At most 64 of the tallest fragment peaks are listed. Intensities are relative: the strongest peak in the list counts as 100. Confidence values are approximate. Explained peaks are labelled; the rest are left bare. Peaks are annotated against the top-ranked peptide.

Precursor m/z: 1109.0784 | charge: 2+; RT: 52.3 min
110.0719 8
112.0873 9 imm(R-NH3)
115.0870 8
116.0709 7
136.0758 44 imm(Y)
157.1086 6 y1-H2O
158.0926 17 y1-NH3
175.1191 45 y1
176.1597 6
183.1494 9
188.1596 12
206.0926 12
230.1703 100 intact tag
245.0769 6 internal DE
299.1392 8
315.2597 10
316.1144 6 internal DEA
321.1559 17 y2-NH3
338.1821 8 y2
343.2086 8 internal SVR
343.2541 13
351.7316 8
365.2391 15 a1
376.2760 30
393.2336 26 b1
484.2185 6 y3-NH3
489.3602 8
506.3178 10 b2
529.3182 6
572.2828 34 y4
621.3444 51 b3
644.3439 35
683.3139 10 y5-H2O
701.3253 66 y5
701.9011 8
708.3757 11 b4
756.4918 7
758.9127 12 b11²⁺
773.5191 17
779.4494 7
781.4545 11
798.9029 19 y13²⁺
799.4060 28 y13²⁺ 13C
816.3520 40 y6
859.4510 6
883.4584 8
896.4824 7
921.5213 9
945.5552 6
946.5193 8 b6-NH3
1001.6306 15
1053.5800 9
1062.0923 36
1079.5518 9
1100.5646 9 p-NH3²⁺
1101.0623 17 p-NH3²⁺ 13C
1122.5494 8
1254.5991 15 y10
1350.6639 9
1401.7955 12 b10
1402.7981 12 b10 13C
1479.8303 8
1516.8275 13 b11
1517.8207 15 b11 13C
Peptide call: [TMT6plex]-YLDSVRPLLDDEAYYR [0.99]
PTMs: a TMT 6/10/11-plex tag on the N-terminus
Precursor mass error: +4.8 ppm
Explained intensity: 66%
Backbone bonds with an ion: 10 of 15
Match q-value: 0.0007
From protein: Carnitine O-palmitoyltransferase 1, muscle isoform (Cpt1b, Q924X2)
Species: Mus musculus
Precursor neutral mass: 2216.142 Da

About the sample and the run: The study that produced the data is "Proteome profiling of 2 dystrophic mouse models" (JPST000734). Derived from Mus musculus. The sample: strain: C57BL/6 background; material: tibialis anterior muscle; health: mixed: healthy and Duchenne muscular dystrophy models; time: 16 weeks of age; multiplexed genotypes: wild type, mdx, mdx52 (3 mice each); fraction: IEF fraction 30. For digestion, trypsin was used. The measurements used Q Exactive as the mass spectrometer and HCD for fragmentation.